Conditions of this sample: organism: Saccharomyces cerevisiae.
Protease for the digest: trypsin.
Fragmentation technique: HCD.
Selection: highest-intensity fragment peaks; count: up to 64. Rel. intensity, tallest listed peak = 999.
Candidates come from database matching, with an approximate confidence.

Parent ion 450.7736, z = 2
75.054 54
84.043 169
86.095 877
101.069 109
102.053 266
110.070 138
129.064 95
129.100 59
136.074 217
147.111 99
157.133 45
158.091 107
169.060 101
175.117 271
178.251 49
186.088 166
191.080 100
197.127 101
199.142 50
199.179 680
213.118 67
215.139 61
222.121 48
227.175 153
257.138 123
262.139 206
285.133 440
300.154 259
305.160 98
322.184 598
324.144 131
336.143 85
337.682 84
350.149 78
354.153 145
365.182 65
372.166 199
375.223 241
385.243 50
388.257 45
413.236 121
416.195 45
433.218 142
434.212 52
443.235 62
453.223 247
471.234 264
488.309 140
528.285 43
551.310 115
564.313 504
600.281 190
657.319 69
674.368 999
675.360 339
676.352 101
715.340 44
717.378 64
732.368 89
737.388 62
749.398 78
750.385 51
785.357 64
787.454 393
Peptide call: ILGEILDK
Posterior probability: 99%
PTMs: none
Elemental formula: C41H73N9O13
Precursor mass error: -0.2 ppm
Intensity explained: 42%
Neutral mass: 899.533 Da
Ions assigned: 84.043 = imm E-H2O, 86.095 = imm L/I, 102.053 = imm E, 129.100 = y1-H2O, 147.111 = y1, 199.179 = a2, 227.175 = b2, 262.139 = y2, 300.154 = internal-LGE, 375.223 = y3, 385.243 = a4, 413.236 = b4, 488.309 = y4, 674.368 = y6, 787.454 = y7
Likely co-fragmented peptide: HFSVEGQLEFR [z=3] - 175.117 = y1, 285.133 = b2, 322.184 = y2, 372.166 = b3, 471.234 = b4, 564.313 = y4, 785.357 = b7